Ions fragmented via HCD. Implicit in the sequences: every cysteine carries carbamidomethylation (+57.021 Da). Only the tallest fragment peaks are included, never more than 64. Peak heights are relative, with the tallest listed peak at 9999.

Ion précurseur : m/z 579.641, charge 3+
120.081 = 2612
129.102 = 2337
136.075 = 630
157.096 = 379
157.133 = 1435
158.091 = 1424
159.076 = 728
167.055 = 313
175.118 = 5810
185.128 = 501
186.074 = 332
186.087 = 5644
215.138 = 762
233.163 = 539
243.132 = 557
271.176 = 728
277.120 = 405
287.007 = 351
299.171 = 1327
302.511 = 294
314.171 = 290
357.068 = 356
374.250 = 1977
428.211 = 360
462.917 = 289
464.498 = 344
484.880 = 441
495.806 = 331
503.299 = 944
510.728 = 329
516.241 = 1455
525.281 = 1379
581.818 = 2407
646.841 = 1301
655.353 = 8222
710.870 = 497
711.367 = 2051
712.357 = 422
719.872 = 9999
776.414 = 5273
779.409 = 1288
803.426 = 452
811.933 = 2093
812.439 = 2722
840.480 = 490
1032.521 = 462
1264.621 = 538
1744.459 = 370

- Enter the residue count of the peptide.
  Number of residues: 14.

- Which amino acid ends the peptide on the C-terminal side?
  R = arginine.

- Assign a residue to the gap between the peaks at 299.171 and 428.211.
  Spacing 129.040 -> glutamate (E), residue mass 129.043.

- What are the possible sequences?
  * [+43.0058]-AALEFLNRFEEAKR (confidence 0.99)

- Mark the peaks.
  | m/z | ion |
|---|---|
| 175.118 | y1 +R |
| 374.250 | y3 +AK |
| 779.409 | y6 +FEE |
| 525.281 | y8(2+) +NR |
| 581.818 | y9(2+) +L |
| 655.353 | y10(2+) +F |
| 719.872 | y11(2+) +E |
| 776.414 | y12(2+) +L |
| 811.933 | y13(2+) +A |
| 186.087 | b2 +[+43.0058]-AA |
| 299.171 | b3 +L |
| 428.211 | b4 +E |
| 1032.521 | y8-NH3 |
| 646.841 | y10-NH3(2+) |
| 710.870 | y11-H2O(2+) |
| 711.367 | y11-NH3(2+) |
| 803.426 | y13-NH3(2+) |
| 158.091 | a2 |
| 271.176 | a3 |
| 157.133 | int. AL-CO |
| 185.128 | int. AL |
| 215.138 | int. LE-CO |
| 243.132 | int. LE |
| 277.120 | int. EF |
| 314.171 | int. ALE |
| 120.081 | imm(F) |
| 812.439 | y13(2+) iso1 |

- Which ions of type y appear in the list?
  y1, y3, y6, y8, y9, y10, y11, y12 and y13.